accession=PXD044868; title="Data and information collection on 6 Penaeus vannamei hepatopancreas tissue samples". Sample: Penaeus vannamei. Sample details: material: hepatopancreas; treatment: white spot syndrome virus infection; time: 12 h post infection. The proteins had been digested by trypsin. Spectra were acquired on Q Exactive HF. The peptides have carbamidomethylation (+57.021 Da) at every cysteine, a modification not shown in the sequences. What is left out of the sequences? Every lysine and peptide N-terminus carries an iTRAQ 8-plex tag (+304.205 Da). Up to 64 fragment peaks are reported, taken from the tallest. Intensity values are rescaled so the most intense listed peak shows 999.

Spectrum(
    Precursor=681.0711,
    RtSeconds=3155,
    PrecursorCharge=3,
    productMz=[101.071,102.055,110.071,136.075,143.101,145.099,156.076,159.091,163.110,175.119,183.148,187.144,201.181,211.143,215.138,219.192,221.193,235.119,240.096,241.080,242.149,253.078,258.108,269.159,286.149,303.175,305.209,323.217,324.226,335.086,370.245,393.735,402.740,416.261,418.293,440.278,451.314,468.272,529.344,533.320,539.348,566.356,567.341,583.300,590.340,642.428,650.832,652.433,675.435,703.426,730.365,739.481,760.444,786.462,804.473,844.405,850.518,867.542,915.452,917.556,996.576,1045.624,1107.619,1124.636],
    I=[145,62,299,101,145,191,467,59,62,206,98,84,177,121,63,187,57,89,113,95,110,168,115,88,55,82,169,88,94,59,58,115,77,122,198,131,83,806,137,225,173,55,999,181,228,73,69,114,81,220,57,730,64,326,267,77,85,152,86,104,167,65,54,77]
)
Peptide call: LDGLTLQEQPLLIQR, secure, 99%
Molecular formula: C84[13C]7H157N24[15N]O27
Error: +1.4 ppm
Explained intensity: 41%
Backbone bonds with an ion: 14 of 14
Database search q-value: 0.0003
Taxon: Penaeus vannamei
Neutral mass: 2040.191 Da
Assignments: 101.071: imm(Q); 102.055: imm(E); 175.119: y1; 286.149: y2-NH3; 303.175: y2; 305.209: whole tag; 324.226: int PLL; 370.245: y6²⁺; 416.261: y3; 418.293: b1; 529.344: y4; 533.320: b2; 590.340: b3; 642.428: y5; 675.435: a4; 703.426: b4; 739.481: y6; 786.462: b5-H2O; 804.473: b5; 850.518: y7-NH3; 867.542: y7; 917.556: b6; 996.576: y8; 1045.624: b7; 1107.619: y9-NH3; 1124.636: y9